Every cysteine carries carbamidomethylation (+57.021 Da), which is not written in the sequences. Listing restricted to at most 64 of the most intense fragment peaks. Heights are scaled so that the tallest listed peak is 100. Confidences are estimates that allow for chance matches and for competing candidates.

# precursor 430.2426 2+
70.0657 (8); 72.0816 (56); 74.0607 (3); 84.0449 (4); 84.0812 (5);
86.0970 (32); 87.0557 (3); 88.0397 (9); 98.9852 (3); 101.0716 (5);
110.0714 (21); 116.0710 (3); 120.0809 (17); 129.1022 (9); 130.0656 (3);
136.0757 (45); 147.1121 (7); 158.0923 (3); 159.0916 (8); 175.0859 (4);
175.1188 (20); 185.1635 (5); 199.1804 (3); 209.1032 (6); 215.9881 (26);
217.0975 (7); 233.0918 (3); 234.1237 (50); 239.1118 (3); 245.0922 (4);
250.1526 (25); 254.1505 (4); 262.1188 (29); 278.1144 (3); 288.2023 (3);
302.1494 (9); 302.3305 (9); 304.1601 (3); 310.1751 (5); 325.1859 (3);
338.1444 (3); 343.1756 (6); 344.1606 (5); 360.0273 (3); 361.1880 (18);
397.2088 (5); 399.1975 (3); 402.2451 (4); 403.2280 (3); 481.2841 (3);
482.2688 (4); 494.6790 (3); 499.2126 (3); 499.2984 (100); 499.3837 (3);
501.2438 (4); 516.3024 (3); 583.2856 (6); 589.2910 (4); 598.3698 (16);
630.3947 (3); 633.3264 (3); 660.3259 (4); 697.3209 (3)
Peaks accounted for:
* 175.1188 = y(1)
* 402.2451 = y(4)
* 499.2984 = y(5)
* 250.1526 = y(5)++
* 598.3698 = y(6)
* 262.1188 = b(2)
* 361.1880 = b(3)
* 158.0923 = y(1)-NH3
* 482.2688 = y(5)-NH3
* 245.0922 = b(2)-NH3
* 343.1756 = b(3)-H2O
* 344.1606 = b(3)-NH3
* 87.0557 = a(1)
* 234.1237 = a(2)
* 254.1505 = internal VPG
* 325.1859 = internal PGVA
* 70.0657 = imm. P
* 72.0816 = imm. V
* 120.0809 = imm. F
Best candidate: NFVPGVAR
Probability correct: 0.95
Runners-up: none
PTMs: none
Elemental formula: C39H62N12O10
Monoisotopic mass: 858.4712 Da
Matched intensity: 55%
Bond coverage: 4 of 7
Observed mass: 858.471 Da
Order not fixed by the main ion series: N1-F2, G5-A7

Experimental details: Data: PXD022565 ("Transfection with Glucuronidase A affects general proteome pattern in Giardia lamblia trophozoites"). The sample material stems from Giardia duodenalis assemblage B. Recorded for this sample: strain: WBC6; material: trophozoites; genotype: wild type (untransfected); medium: modified TYI-S-33. The protein sample was treated with trypsin for digestion. Peptides were fragmented with HCD and the spectra were recorded on Q Exactive HF.